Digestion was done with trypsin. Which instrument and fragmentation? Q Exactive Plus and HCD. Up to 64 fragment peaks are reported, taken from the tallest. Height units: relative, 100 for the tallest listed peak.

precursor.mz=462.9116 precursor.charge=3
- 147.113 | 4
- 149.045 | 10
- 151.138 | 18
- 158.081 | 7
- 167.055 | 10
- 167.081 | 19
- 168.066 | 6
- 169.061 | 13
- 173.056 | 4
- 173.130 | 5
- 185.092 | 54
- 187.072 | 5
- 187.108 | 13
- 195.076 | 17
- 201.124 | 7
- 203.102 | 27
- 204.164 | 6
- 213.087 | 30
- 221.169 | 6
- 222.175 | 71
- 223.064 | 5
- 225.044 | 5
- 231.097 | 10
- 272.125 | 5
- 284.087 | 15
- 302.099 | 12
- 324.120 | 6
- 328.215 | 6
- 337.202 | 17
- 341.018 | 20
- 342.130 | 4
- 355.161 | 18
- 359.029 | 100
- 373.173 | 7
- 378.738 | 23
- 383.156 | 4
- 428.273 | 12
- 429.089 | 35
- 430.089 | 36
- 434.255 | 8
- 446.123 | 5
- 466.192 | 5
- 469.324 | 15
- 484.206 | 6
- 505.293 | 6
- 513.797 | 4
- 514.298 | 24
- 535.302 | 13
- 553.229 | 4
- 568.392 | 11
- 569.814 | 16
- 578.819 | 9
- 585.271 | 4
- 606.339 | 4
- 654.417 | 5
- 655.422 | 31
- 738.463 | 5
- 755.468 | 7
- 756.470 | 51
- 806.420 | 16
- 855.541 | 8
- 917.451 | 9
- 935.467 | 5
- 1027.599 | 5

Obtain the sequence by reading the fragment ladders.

The precursor at m/z 462.9116 with charge 3+ has a neutral mass of 1385.713 Da.

y series, read from the C-terminus, beginning at water plus a proton (19.018):
y1 151.138: +132.120 = K(+4.03)
y2 222.175: +71.037 = A
y3 337.202: +115.027 = D
y4 469.324: +132.122 = K(+4.03)
y5 568.392: +99.068 = V
y6 655.422: +87.030 = S
y7 756.470: +101.048 = T
y8 855.541: +99.071 = V
Beyond the last y ion, up to the whole peptide (MH+): 531.18 = unidentified residues

So far the sequence reads <gap 531.18>VTSVK[Label:2H(4)]DAK[Label:2H(4)], with masses in place of the unread parts.

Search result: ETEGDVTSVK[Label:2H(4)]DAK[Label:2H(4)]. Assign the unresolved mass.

The gap of 531.18 is ETEGD, calculated 531.181.
Peptide mass: 1385.713 Da (calculated).

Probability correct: 99%
Peak labels: 151.14 (y1), 169.06 (internal-EG-H2O), 173.06 (internal-GD), 173.13 (internal-VT-CO), 187.07 (internal-EG), 187.11 (internal-SV), 201.12 (internal-VT), 203.10 (a2), 204.16 (y2-H2O), 213.09 (b2-H2O), 222.18 (y2), 231.10 (b2), 272.13 (internal-GDV), 284.09 (internal-EGD-H2O), 302.10 (internal-EGD), 328.22 (y6++), 337.20 (y3), 342.13 (b3-H2O), 373.17 (internal-GDVT), 378.74 (y7++), 428.27 (y8++), 434.26 (internal-SVK[Label:2H(4)]D), 469.32 (y4), 505.29 (y10-H2O++), 514.30 (y10++), 568.39 (y5), 569.81 (y11-H2O++), 578.82 (y11++), 655.42 (y6), 738.46 (y7-H2O), 756.47 (y7), 855.54 (y8)